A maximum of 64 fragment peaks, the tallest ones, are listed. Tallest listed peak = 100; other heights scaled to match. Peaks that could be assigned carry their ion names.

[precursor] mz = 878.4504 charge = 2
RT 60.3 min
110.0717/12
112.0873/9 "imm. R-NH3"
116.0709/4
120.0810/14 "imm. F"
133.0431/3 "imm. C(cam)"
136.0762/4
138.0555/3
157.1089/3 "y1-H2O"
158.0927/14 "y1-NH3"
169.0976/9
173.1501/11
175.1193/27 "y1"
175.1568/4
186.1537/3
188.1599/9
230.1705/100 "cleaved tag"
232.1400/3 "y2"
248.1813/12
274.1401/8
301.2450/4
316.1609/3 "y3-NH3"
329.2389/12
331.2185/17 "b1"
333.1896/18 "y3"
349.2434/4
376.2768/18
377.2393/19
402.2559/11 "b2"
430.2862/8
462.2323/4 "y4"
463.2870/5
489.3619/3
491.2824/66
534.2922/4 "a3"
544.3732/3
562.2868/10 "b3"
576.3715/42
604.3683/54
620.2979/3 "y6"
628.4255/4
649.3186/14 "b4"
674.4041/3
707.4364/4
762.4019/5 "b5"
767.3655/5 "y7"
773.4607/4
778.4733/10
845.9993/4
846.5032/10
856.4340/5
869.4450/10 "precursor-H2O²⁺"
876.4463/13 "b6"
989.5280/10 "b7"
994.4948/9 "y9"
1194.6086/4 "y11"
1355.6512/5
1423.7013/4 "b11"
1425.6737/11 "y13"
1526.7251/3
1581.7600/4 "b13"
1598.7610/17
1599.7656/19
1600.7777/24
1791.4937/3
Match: (+229.16)-TAC(+57.02)SINLFSAETGR (99%)
Modified residues: a TMT 6/10/11-plex tag on the N-terminus and carbamidomethylation on C3 | Calculated mass: 1754.8824 Da | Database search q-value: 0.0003 | Source protein: ER membrane protein complex subunit 1 (EMC1, I3J118) | Taxon: Oreochromis niloticus | Order not shown by the fragments: S9-A10

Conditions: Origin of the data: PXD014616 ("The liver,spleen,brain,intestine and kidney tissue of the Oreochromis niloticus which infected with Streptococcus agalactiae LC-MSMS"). Sample organism: Oreochromis niloticus niloticus. The digestion used trypsin. MS instrument: Q Exactive | fragmentation: HCD.